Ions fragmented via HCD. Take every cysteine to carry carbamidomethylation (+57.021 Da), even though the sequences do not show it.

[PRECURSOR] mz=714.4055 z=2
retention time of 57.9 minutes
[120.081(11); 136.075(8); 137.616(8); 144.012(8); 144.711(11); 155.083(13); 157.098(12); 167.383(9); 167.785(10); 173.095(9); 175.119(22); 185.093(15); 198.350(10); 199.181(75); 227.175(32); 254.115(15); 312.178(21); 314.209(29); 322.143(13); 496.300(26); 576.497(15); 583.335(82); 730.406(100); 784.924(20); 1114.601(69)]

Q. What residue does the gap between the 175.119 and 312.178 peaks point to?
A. For a gap of 137.059, the match is histidine (H), with residue mass 137.059.

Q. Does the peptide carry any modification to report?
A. No, none to report.

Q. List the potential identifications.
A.
* LLSPSSLFSALHR (confidence 0.99)

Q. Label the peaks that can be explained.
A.
175.119: y1
312.178: y2
496.300: y4
583.335: y5
730.406: y6
1114.601: y10
227.175: b2
314.209: b3
199.181: a2
157.098: internal SP-CO
185.093: internal SP
120.081: F immonium

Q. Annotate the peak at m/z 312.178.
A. Identity of m/z 312.178: y2 - the last 2 residues (HR), charge 1+.